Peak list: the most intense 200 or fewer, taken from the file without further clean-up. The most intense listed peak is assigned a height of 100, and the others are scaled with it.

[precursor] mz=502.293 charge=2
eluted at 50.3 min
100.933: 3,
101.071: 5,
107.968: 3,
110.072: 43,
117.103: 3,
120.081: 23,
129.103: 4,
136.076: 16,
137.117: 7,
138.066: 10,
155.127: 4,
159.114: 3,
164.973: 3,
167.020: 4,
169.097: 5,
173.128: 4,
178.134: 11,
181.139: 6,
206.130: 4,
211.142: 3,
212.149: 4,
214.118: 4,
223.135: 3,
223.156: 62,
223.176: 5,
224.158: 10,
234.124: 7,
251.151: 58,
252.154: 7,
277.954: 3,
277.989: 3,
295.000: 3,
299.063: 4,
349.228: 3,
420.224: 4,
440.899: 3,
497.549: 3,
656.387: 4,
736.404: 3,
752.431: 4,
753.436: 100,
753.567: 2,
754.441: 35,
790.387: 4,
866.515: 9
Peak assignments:
181.139: y1 +R[Label:13C(6)]
656.387: y5
753.436: y6 +P
866.515: y7 +L
251.151: b2 +HL
736.404: b6
223.156: a2
211.142: int LP
101.071: imm(Q)
110.072: imm(H)
120.081: imm(F)
224.158: a2 M+1
252.154: b2 M+1
754.441: y6 M+1
Matches:
#1 HLPLQFSR[Label:13C(6)] | 98%
Formula: C40[13C]6H72N14O11
Calculated mass: 1002.5706 Da
Explained intensity: 72%
Bonds covered: 5 of 7
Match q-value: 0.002
Protein: DNA polymerase alpha catalytic subunit (POLA1, P09884)
Position in protein: 1359-1366
Protein's organism: Homo sapiens
Observed mass: 1002.571 Da

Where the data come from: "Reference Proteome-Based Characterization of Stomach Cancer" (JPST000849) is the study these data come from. The sample was prepared from Homo sapiens. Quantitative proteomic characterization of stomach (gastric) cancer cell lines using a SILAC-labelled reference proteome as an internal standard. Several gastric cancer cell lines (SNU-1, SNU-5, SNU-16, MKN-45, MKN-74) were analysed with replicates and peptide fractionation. Conditions of this sample: strain: SNU-1; material: cells; health: stomach cancer; fraction: fraction 7. Proteolytic enzyme: trypsin. How were the spectra acquired? On Q Exactive, using HCD.